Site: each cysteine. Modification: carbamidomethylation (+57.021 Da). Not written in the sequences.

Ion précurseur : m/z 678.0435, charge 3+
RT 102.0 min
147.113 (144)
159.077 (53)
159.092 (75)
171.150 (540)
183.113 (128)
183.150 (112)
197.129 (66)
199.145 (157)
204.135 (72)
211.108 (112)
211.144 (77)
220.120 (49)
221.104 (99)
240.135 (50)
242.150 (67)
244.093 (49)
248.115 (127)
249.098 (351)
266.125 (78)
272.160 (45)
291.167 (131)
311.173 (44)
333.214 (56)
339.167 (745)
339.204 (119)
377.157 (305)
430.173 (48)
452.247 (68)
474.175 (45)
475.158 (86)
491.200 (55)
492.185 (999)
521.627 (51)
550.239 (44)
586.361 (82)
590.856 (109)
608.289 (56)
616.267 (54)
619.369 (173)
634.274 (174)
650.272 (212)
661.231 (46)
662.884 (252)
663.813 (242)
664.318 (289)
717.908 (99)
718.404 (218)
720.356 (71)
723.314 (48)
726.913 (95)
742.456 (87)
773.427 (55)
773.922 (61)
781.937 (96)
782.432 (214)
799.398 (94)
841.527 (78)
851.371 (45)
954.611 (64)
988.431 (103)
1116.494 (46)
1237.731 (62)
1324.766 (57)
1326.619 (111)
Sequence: (pyro)-QVQLQQSGPELVRPGVSVK (prob. 99%)
Modified residues: cyclisation to pyroglutamate on the N-terminus; Elemental formula: C89H150N26O28; Precursor error: -1.3 ppm; Matched intensity: 35%; Cleavages seen: 13 of 18; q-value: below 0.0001; Observed mass: 2031.109 Da; Residues whose order the peaks leave open: Q1-V2, P9-E10, P14-V16, S17-V18
Peaks accounted for: 339.167 b3; 662.884 y13 2+; 718.404 y14-NH3 2+; 782.432 y15-NH3 2+; 619.369 y12 2+; 147.113 y1; 183.113 a2; 211.108 b2; 590.856 y11 2+; 717.908 y14-H2O 2+; 781.937 y15-H2O 2+; 726.913 y14 2+; 742.456 y7; 586.361 y6; 841.527 y8; 452.247 b4; 954.611 y9; 1237.731 y12; 1324.766 y13; 333.214 y3; 311.173 a3

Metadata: The digest was prepared with trypsin. These are HCD spectra acquired on Q Exactive HF.